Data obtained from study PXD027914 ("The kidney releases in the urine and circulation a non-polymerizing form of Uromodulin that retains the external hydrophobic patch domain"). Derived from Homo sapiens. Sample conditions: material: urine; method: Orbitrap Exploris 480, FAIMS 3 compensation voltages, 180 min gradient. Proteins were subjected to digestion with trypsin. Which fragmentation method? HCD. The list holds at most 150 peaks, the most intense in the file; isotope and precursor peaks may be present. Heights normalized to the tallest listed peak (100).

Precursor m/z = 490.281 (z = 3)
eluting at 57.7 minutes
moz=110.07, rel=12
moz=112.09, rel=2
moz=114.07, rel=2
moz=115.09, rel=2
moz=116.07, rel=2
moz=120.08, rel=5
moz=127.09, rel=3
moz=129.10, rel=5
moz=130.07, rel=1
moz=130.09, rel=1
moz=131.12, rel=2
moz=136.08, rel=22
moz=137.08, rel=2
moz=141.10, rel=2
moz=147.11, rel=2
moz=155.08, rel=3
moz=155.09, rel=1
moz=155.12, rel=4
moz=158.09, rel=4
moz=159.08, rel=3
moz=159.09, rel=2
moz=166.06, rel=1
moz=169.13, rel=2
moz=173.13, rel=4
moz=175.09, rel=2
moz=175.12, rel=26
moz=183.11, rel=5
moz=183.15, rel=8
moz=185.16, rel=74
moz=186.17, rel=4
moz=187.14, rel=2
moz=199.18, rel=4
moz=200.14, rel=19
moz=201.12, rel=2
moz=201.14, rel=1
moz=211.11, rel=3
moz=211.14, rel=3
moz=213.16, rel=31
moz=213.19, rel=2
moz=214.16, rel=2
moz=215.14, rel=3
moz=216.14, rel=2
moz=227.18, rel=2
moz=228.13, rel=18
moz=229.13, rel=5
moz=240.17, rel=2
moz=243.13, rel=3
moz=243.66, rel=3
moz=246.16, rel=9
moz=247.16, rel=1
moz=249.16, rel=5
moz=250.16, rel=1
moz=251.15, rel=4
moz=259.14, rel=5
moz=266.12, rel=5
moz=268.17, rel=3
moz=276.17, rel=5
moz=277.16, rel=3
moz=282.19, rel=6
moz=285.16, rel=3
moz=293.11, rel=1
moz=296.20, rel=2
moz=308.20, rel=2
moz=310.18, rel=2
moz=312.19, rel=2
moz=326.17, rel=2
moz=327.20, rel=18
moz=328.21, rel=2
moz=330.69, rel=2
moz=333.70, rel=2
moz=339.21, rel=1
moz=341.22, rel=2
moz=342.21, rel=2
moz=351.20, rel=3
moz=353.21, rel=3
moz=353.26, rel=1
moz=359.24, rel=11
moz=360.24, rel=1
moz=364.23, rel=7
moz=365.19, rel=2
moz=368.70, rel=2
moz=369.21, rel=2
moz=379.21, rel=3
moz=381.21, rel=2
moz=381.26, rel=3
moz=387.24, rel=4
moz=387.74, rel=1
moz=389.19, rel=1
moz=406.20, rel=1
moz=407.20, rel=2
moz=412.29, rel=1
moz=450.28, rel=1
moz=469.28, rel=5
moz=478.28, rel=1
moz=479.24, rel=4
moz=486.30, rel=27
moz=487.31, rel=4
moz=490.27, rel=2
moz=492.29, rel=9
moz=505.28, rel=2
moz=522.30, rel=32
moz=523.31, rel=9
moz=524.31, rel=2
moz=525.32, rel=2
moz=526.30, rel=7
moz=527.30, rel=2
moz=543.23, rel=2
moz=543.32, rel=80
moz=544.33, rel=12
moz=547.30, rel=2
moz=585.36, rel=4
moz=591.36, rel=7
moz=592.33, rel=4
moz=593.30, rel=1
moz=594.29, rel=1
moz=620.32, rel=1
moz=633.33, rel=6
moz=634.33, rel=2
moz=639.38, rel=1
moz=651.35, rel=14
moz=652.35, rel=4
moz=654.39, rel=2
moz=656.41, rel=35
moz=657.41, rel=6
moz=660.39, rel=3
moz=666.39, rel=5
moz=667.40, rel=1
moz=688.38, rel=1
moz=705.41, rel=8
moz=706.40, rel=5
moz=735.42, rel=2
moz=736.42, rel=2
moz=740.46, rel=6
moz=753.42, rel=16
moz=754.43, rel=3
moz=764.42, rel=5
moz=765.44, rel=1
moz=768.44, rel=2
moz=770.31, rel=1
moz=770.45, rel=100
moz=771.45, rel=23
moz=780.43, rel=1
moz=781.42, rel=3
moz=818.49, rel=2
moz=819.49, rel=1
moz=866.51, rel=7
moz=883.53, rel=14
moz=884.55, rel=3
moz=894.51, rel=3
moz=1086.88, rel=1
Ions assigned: 110.07: H immonium, 112.09: R-NH3 immonium, 136.08: Y immonium, 137.08: Y immonium iso1, 158.09: y1-NH3, 175.12: y1, 199.18: a2, 227.18: b2, 229.13: y2-NH3, 246.16: y2, 247.16: y2 iso1, 326.17: y5 2+, 327.20: internal-VNL, 328.21: internal-VNL iso1, 342.21: y3-NH3, 353.21: b6 2+, 359.24: y3, 360.24: y3 iso1, 364.23: b3, 379.21: internal-IHQ, 406.20: internal-LEY, 478.28: internal-IHQV, 479.24: internal-HQVN, 492.29: b4, 505.28: y4-NH3, 522.30: y4, 523.31: y4 iso1, 524.31: y4 iso2, 591.36: b5, 633.33: y5-H2O, 634.33: y5-H2O iso1, 651.35: y5, 652.35: y5 iso1, 688.38: b6-NH3, 705.41: b6, 706.40: b6 iso1, 764.42: y6, 818.49: b7
First choice: IIHQVNLEYLAR (prob. 99%)
Elemental formula: C67H109N19O18 | Theoretical neutral mass: 1467.8198 Da | Cleavages seen: 10 of 11 | From protein: Cytoplasmic aconitate hydratase (ACO1, P21399) | Taxon: Homo sapiens | Observed mass: 1467.821 Da | Cleavage: one end was not made by the enzyme